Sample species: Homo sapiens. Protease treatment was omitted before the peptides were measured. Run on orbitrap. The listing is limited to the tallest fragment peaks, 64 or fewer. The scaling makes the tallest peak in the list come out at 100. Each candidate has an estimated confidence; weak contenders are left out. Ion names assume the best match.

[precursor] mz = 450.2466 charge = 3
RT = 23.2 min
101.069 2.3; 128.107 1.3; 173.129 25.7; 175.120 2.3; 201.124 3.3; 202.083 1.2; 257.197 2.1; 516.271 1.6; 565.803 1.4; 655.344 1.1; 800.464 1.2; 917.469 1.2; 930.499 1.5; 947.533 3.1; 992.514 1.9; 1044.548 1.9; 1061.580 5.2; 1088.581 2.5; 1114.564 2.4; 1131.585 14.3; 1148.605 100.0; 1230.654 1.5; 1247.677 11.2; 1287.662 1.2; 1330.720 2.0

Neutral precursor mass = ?
With 1.00728 as the proton mass, (m/z − 1.00728) × 3 = 1347.718 Da.

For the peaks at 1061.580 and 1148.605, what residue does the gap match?
The spacing comes out at 87.025. That corresponds to serine (S), residue mass 87.032.

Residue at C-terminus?
Arginine, i.e. R.

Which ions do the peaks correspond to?
| m/z | ion |
|---|---|
| 1148.605 | y9 |
| 173.129 | a2 |
| 1131.585 | y9-NH3 |
| 1247.677 | y10 |
| 1061.580 | y8 |
| 201.124 | b2 |
| 947.533 | y7 |
| 175.120 | y1 |
| 1044.548 | y8-NH3 |
| 516.271 | y4 |
| 1230.654 | y10-NH3 |
| 930.499 | y7-NH3 |
| 565.803 | y9-H2O++ |
| 202.083 | int SN |
| 800.464 | y6 |
| 655.344 | y5-NH3 |

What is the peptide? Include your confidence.
TVSNFKRFHGR (0.99)

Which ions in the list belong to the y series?
y1, y4, y6, y7, y8, y9 and y10.

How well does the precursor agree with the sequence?
Against the calculated m/z of 450.2459, the error is +1.5 ppm.